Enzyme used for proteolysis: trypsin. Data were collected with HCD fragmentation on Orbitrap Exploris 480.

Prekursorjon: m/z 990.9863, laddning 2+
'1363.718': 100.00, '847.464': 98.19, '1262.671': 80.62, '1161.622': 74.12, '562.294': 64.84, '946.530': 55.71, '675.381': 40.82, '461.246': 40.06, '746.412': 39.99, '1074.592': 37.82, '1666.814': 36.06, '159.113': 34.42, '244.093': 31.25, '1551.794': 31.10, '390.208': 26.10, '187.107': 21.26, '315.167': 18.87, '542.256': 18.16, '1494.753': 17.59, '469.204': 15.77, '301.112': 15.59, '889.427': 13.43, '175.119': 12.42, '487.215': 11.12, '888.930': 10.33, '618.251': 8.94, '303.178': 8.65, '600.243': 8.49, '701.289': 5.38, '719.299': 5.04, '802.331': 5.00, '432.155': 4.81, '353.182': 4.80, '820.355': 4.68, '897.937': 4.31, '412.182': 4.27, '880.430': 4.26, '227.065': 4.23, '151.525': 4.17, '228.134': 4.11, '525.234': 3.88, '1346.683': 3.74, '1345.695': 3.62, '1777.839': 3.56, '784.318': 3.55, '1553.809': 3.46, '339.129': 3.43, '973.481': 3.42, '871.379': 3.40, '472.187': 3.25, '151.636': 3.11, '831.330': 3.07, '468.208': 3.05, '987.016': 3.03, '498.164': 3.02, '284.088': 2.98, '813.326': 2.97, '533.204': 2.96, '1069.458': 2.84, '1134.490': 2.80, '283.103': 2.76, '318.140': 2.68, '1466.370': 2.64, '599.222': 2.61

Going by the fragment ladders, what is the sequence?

For precursor m/z 990.9863 and charge 2+: neutral mass 1979.958 Da.

y series, read from the C-terminus, beginning at water plus a proton (19.018):
y1 175.119: +156.101 = R
y2 303.178: +128.059 = Q
y3 390.208: +87.030 = S
y4 461.246: +71.038 = A
y5 562.294: +101.048 = T
y6 675.381: +113.087 = L/I
y7 746.412: +71.031 = A
y8 847.464: +101.052 = T
y9 946.530: +99.066 = V
y10 1074.592: +128.062 = Q
y11 1161.622: +87.030 = S
y12 1262.671: +101.049 = T
y13 1363.718: +101.047 = T
y14 1494.753: +131.035 = M
y15 1551.794: +57.041 = G
y16 1666.814: +115.020 = D
From the last y ion to the whole peptide (MH+): 314.15 = a gap, perhaps Q + W

b ladder from the N-terminus, baseline proton = 1.007:
b2 187.107: +186.100 = a gap, perhaps S + V
b3 315.167: +128.060 = Q
b5 487.215: +172.048 = a gap, perhaps D + G
b6 618.251: +131.036 = M
b7 719.299: +101.048 = T
b8 820.355: +101.056 = T

What the steps support is {186.100}QDGMTTSQVTALTASQR; they leave the rest open. Read L as L or I.

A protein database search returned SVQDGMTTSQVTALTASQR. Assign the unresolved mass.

The gap of 186.100 is SV, calculated 186.100.
Peptide mass: 1979.958 Da (calculated).

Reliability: confident
Identified fragments: 175.119 -> y1, 303.178 -> y2, 390.208 -> y3, 461.246 -> y4, 562.294 -> y5, 675.381 -> y6, 746.412 -> y7, 847.464 -> y8, 946.530 -> y9, 1074.592 -> y10, 1161.622 -> y11, 1262.671 -> y12, 1363.718 -> y13, 1494.753 -> y14, 1551.794 -> y15, 1666.814 -> y16, 897.937 -> y17^2, 187.107 -> b2, 315.167 -> b3, 487.215 -> b5, 618.251 -> b6, 719.299 -> b7, 820.355 -> b8, 1345.695 -> y13-18, 1346.683 -> y13-17, 1777.839 -> y17-17, 888.930 -> y17-18^2, 889.427 -> y17-17^2, 412.182 -> b4-18, 469.204 -> b5-18, 600.243 -> b6-18, 701.289 -> b7-18, 802.331 -> b8-18, 159.113 -> a2, 228.134 -> int(VQ), 244.093 -> int(QD), 301.112 -> int(QDG), 432.155 -> int(QDGM)